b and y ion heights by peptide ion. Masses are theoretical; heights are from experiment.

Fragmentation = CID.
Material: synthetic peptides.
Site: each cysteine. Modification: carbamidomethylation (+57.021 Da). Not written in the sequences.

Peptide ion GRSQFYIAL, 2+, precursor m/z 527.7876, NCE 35
203.1390/14 <y_2>
316.2231/4 <y_3>
426.7218/9 <b_7²⁺>
429.2205/1 <b_4>
462.2403/100 <b_8²⁺>
479.2864/3 <y_4>
576.2889/3 <b_5>
739.3522/7 <b_6>
852.4363/33 <b_7>
923.4734/11 <b_8>

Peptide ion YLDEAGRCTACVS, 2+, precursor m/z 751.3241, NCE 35
277.1547/2 <b_2>
365.1489/9 <y_3>
392.1816/5 <b_3>
436.1860/2 <y_4>
521.2242/4 <b_4>
537.2337/1 <y_5>
555.7369/1 <y_10²⁺>
569.2533/6 <b_10²⁺>
592.2613/8 <b_5>
613.2504/5 <y_11²⁺>
649.2828/100 <b_6>
697.2643/5 <y_6>
698.8029/85 <b_12²⁺>
805.3839/8 <b_7>
853.3655/3 <y_7>
910.3870/11 <y_8>
965.4146/5 <b_8>
981.4241/6 <y_9>
1066.4623/13 <b_9>
1110.4667/4 <y_10>
1137.4994/35 <b_10>
1225.4937/6 <y_11>
1297.5300/11 <b_11>

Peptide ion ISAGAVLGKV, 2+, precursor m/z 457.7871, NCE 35
201.1234/35 <b_2>
246.1812/8 <y_2>
272.1605/2 <b_3>
303.2027/45 <y_3>
329.1819/5 <b_4>
357.7291/8 <y_8²⁺>
399.2476/31 <b_9²⁺>
400.2191/24 <b_5>
401.2451/5 <y_9²⁺>
416.2867/38 <y_4>
499.2875/38 <b_6>
515.3552/28 <y_5>
586.3923/9 <y_6>
612.3715/39 <b_7>
643.4138/34 <y_7>
669.3930/14 <b_8>
714.4509/100 <y_8>
797.4880/39 <b_9>
801.4828/36 <y_9>

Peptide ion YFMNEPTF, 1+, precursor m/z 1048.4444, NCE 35
311.1390/2 <b_2>
364.1867/16 <y_3>
442.1795/2 <b_3>
493.2293/10 <y_4>
556.2224/5 <b_4>
607.2722/7 <y_5>
685.2650/100 <b_5>
738.3127/12 <y_6>
782.3178/4 <b_6>
883.3655/15 <b_7>
885.3811/4 <y_7>

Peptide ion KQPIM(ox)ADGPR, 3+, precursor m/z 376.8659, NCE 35
222.6137/2 <y_4²⁺>
234.1525/2 <b_4²⁺>
257.1608/3 <b_2>
258.1323/7 <y_5²⁺>
272.1717/2 <y_2>
307.6702/100 <b_5²⁺>
329.1932/20 <y_3>
331.6500/18 <y_6²⁺>
343.1887/16 <b_6²⁺>
400.7022/19 <b_7²⁺>
429.2129/4 <b_8²⁺>
436.7184/21 <y_8²⁺>
444.2201/20 <y_4>
467.2976/19 <b_4>
515.2573/54 <y_5>
614.3331/6 <b_5>
662.2927/1 <y_6>